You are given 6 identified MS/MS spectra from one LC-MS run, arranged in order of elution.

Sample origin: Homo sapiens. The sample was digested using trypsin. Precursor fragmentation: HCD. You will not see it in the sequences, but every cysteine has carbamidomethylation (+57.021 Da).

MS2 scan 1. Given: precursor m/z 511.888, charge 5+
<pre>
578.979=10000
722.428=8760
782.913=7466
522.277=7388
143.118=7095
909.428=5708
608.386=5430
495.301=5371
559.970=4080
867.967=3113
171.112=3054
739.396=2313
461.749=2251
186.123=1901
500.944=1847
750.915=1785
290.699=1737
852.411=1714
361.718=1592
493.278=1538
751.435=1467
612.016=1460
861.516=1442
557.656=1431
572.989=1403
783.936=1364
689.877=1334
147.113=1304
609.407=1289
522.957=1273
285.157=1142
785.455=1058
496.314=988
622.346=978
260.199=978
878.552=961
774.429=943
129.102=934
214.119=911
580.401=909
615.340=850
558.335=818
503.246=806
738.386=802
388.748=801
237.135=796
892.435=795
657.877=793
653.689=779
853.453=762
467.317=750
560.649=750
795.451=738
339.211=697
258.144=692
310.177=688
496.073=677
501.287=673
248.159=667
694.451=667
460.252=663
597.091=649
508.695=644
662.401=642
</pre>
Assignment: GIRPAINVGLSVSRVGSAAQTRAM[Oxidation]K 90%
Explained intensity: 60%
Explained peaks:
<pre>
578.979=10000 y17+++
722.428=8760 b7+
782.913=7466 y15++
522.277=7388 y15+++
143.118=7095 a2+
909.428=5708 ?
608.386=5430 b6+
495.301=5371 b5+
559.970=4080 y16+++
867.967=3113 y17++
171.112=3054 b2+
739.396=2313 y14++
461.749=2251 ?
186.123=1901 internal-NV-CO
500.944=1847 ?
750.915=1785 y15-CH4SO++
290.699=1737 ?
852.411=1714 ?
361.718=1592 b7++
493.278=1538 ?
751.435=1467 ?
612.016=1460 ?
861.516=1442 ?
557.656=1431 ?
572.989=1403 ?
783.936=1364 ?
689.877=1334 ?
147.113=1304 y1+
609.407=1289 ?
522.957=1273 ?
285.157=1142 ?
785.455=1058 ?
496.314=988 ?
622.346=978 ?
260.199=978 ?
878.552=961 ?
774.429=943 ?
129.102=934 y1-H2O+
214.119=911 internal-NV
580.401=909 ?
615.340=850 ?
558.335=818 y5-CH4SO+
503.246=806 ?
738.386=802 ?
388.748=801 ?
237.135=796 ?
892.435=795 ?
657.877=793 ?
653.689=779 ?
853.453=762 ?
467.317=750 ?
560.649=750 ?
795.451=738 ?
339.211=697 ?
258.144=692 internal-GLS
310.177=688 ?
496.073=677 ?
501.287=673 ?
248.159=667 b5++
694.451=667 ?
460.252=663 y13+++
597.091=649 ?
508.695=644 ?
662.401=642 ?
</pre>

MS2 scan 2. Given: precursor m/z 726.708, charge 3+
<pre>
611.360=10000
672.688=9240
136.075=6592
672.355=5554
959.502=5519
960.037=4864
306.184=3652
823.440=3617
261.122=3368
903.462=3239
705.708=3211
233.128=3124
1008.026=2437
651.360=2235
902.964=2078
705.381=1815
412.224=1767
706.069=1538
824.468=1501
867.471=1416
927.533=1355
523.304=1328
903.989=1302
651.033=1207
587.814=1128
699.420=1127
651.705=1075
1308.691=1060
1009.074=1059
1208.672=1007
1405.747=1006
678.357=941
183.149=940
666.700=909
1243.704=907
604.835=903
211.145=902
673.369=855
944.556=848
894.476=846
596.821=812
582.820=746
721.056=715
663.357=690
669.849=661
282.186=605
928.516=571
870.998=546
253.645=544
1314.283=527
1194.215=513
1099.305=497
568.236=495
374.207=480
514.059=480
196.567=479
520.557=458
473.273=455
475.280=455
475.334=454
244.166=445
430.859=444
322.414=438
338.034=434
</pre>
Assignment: YPLAVRPFYTM[Oxidation]PDPRNPK 90%
Explained intensity: 59%
Explained peaks:
<pre>
611.360=10000 y5+
672.688=9240 y17+++ iso1
136.075=6592 immonium Y
672.355=5554 y17+++
959.502=5519 y16++
960.037=4864 ?
306.184=3652 y5++
823.440=3617 y7+
261.122=3368 b2+
903.462=3239 y15++ iso1
705.708=3211 ?
233.128=3124 a2+
1008.026=2437 y17++
651.360=2235 ?
902.964=2078 y15++
705.381=1815 parent-CH4SO+++
412.224=1767 y7++
706.069=1538 ?
824.468=1501 ?
867.471=1416 ?
927.533=1355 ?
523.304=1328 ?
903.989=1302 ?
651.033=1207 ?
587.814=1128 ?
699.420=1127 ?
651.705=1075 ?
1308.691=1060 ?
1009.074=1059 ?
1208.672=1007 ?
1405.747=1006 ?
678.357=941 ?
183.149=940 internal-PL-CO
666.700=909 ?
1243.704=907 ?
604.835=903 b10++
211.145=902 internal-PL
673.369=855 ?
944.556=848 ?
894.476=846 ?
596.821=812 ?
582.820=746 ?
721.056=715 ?
663.357=690 ?
669.849=661 ?
282.186=605 ?
928.516=571 ?
870.998=546 ?
253.645=544 ?
1314.283=527 ?
1194.215=513 ?
1099.305=497 ?
568.236=495 ?
374.207=480 b3+
514.059=480 ?
196.567=479 ?
520.557=458 ?
473.273=455 ?
475.280=455 ?
475.334=454 ?
244.166=445 y2+
430.859=444 ?
322.414=438 ?
338.034=434 ?
</pre>

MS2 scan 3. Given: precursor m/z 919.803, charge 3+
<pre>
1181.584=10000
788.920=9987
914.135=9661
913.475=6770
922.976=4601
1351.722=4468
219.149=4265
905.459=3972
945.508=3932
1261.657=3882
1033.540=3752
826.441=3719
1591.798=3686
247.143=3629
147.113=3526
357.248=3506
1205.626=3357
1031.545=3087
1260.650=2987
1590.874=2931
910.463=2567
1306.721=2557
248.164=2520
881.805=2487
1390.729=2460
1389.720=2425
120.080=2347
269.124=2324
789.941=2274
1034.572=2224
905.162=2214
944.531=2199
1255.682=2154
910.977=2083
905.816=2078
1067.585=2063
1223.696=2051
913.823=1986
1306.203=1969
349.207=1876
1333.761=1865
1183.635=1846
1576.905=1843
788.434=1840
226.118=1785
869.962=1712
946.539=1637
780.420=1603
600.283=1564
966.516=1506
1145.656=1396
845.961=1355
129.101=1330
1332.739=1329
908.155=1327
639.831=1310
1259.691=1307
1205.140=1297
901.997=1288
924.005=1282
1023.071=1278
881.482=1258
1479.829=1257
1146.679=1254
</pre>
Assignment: DAERQLLSPGNPQGAFLIRESETTK 90%
Explained intensity: 47%
Explained peaks:
<pre>
1181.584=10000 b11+
788.920=9987 y14++
914.135=9661 parent-NH3+++
913.475=6770 b8+
922.976=4601 y17++
1351.722=4468 y12+
219.149=4265 ?
905.459=3972 ?
945.508=3932 y8-H2O+
1261.657=3882 b12-H2O+ iso1
1033.540=3752 ?
826.441=3719 b7+
1591.798=3686 ?
247.143=3629 ?
147.113=3526 y1+
357.248=3506 ?
1205.626=3357 ?
1031.545=3087 ?
1260.650=2987 b12-H2O+
1590.874=2931 ?
910.463=2567 ?
1306.721=2557 ?
248.164=2520 y2+
881.805=2487 ?
1390.729=2460 ?
1389.720=2425 ?
120.080=2347 immonium F
269.124=2324 internal-PGN
789.941=2274 ?
1034.572=2224 ?
905.162=2214 ?
944.531=2199 ?
1255.682=2154 ?
910.977=2083 ?
905.816=2078 ?
1067.585=2063 ?
1223.696=2051 ?
913.823=1986 parent-H2O+++
1306.203=1969 ?
349.207=1876 y3+
1333.761=1865 ?
1183.635=1846 ?
1576.905=1843 ?
788.434=1840 ?
226.118=1785 internal-PQ
869.962=1712 ?
946.539=1637 ?
780.420=1603 y14-NH3++
600.283=1564 b5+
966.516=1506 ?
1145.656=1396 ?
845.961=1355 ?
129.101=1330 y1-H2O+
1332.739=1329 ?
908.155=1327 ?
639.831=1310 b12++
1259.691=1307 ?
1205.140=1297 ?
901.997=1288 ?
924.005=1282 ?
1023.071=1278 ?
881.482=1258 ?
1479.829=1257 ?
1146.679=1254 ?
</pre>

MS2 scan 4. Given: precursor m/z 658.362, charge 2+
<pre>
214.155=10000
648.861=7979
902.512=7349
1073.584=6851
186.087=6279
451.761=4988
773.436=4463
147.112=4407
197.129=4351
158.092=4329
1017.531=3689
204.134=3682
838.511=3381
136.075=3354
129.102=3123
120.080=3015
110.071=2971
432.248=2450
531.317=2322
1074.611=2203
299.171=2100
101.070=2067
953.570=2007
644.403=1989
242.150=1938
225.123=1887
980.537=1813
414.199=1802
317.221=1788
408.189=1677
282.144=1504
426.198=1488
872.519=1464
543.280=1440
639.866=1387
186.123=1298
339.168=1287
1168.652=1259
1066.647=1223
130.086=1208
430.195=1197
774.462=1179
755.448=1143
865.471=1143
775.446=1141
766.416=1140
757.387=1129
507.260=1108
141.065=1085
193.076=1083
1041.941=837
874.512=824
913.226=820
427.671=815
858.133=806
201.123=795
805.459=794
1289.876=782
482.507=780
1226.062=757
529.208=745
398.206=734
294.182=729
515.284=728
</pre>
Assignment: QLGGSVELVDIGK at M+1 90%
Explained intensity: 47%
Explained peaks:
<pre>
214.155=10000 a2+
648.861=7979 parent-H2O++
902.512=7349 ?
1073.584=6851 y11+
186.087=6279 ?
451.761=4988 ?
773.436=4463 y7+
147.112=4407 y1+
197.129=4351 ?
158.092=4329 ?
1017.531=3689 ?
204.134=3682 y2+
838.511=3381 ?
136.075=3354 ?
129.102=3123 y1-H2O+
120.080=3015 ?
110.071=2971 ?
432.248=2450 y4+
531.317=2322 y5+
1074.611=2203 ?
299.171=2100 b3+
101.070=2067 a1+
953.570=2007 ?
644.403=1989 y6+
242.150=1938 b2+
225.123=1887 b2-NH3+
980.537=1813 ?
414.199=1802 ?
317.221=1788 y3+
408.189=1677 ?
282.144=1504 b3-NH3+
426.198=1488 b5-NH3+
872.519=1464 y8+
543.280=1440 ?
639.866=1387 ?
186.123=1298 y2-H2O+
339.168=1287 b4-NH3+
1168.652=1259 y12-H2O+
1066.647=1223 ?
130.086=1208 y1-NH3+
430.195=1197 ?
774.462=1179 ?
755.448=1143 ?
865.471=1143 b9-H2O+
775.446=1141 ?
766.416=1140 b8-H2O+
757.387=1129 ?
507.260=1108 ?
141.065=1085 ?
193.076=1083 ?
1041.941=837 ?
874.512=824 ?
913.226=820 ?
427.671=815 ?
858.133=806 ?
201.123=795 ?
805.459=794 ?
1289.876=782 ?
482.507=780 ?
1226.062=757 ?
529.208=745 ?
398.206=734 ?
294.182=729 ?
515.284=728 ?
</pre>

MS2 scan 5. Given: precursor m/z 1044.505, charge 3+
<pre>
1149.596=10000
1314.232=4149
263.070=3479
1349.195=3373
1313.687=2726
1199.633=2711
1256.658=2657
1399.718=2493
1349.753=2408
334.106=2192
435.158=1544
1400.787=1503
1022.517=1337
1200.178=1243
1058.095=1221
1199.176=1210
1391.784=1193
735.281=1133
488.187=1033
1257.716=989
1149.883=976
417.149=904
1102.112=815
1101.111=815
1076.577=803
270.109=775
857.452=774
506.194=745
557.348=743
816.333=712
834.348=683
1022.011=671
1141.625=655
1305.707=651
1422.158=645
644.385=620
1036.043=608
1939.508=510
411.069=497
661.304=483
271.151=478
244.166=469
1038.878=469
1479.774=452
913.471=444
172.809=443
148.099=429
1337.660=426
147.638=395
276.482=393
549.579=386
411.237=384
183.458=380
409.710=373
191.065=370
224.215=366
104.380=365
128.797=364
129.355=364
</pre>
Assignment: M[Oxidation]DATANDVPSPYEVRGFPTIYFSPANKK 90%
Explained intensity: 50%
Explained peaks:
<pre>
1149.596=10000 y20++
1314.232=4149 ?
263.070=3479 b2+
1349.195=3373 y24++
1313.687=2726 y23++
1199.633=2711 ?
1256.658=2657 y22++
1399.718=2493 y25++
1349.753=2408 ?
334.106=2192 b3+
435.158=1544 b4+
1400.787=1503 ?
1022.517=1337 ?
1200.178=1243 ?
1058.095=1221 ?
1199.176=1210 ?
1391.784=1193 ?
735.281=1133 ?
488.187=1033 b5-H2O+
1257.716=989 ?
1149.883=976 ?
417.149=904 b4-H2O+
1102.112=815 ?
1101.111=815 ?
1076.577=803 ?
270.109=775 b3-CH4SO+
857.452=774 ?
506.194=745 b5+
557.348=743 y5+
816.333=712 b8-H2O+
834.348=683 b8+
1022.011=671 ?
1141.625=655 ?
1305.707=651 ?
1422.158=645 ?
644.385=620 y6+
1036.043=608 ?
1939.508=510 ?
411.069=497 ?
661.304=483 ?
271.151=478 ?
244.166=469 ?
1038.878=469 ?
1479.774=452 ?
913.471=444 ?
172.809=443 ?
148.099=429 ?
1337.660=426 ?
147.638=395 ?
276.482=393 ?
549.579=386 ?
411.237=384 internal-PANK
183.458=380 ?
409.710=373 ?
191.065=370 ?
224.215=366 ?
104.380=365 ?
128.797=364 ?
129.355=364 ?
</pre>

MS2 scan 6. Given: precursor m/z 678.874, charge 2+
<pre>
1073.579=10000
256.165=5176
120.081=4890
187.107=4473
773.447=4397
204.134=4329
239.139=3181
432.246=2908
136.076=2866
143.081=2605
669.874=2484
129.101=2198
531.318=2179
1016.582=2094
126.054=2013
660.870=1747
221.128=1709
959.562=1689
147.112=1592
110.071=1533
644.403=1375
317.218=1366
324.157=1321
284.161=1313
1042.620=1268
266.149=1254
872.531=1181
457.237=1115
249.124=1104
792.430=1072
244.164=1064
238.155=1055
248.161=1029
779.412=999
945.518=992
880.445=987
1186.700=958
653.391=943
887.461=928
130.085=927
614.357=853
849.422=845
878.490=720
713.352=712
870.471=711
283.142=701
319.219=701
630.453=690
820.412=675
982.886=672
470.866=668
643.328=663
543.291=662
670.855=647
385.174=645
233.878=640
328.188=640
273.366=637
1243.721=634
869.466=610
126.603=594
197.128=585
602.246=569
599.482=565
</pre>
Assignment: [Acetyl]-QLGGSVELVDIGK 99%
Explained intensity: 52%
Explained peaks:
<pre>
1073.579=10000 y11+
256.165=5176 a2+
120.081=4890 ?
187.107=4473 y2-NH3+
773.447=4397 y7+
204.134=4329 y2+
239.139=3181 ?
432.246=2908 y4+
136.076=2866 ?
143.081=2605 a1+
669.874=2484 parent-H2O++
129.101=2198 y1-H2O+
531.318=2179 y5+
1016.582=2094 y10+
126.054=2013 ?
660.870=1747 ?
221.128=1709 ?
959.562=1689 ?
147.112=1592 y1+
110.071=1533 ?
644.403=1375 y6+
317.218=1366 y3+
324.157=1321 b3-NH3+
284.161=1313 b2+
1042.620=1268 ?
266.149=1254 b2-H2O+
872.531=1181 ?
457.237=1115 ?
249.124=1104 ?
792.430=1072 ?
244.164=1064 ?
238.155=1055 ?
248.161=1029 ?
779.412=999 ?
945.518=992 ?
880.445=987 ?
1186.700=958 ?
653.391=943 ?
887.461=928 ?
130.085=927 y1-NH3+
614.357=853 ?
849.422=845 ?
878.490=720 ?
713.352=712 b7+
870.471=711 ?
283.142=701 ?
319.219=701 ?
630.453=690 ?
820.412=675 ?
982.886=672 ?
470.866=668 ?
643.328=663 ?
543.291=662 ?
670.855=647 ?
385.174=645 ?
233.878=640 ?
328.188=640 internal-LVD
273.366=637 ?
1243.721=634 ?
869.466=610 ?
126.603=594 ?
197.128=585 ?
602.246=569 ?
599.482=565 ?
</pre>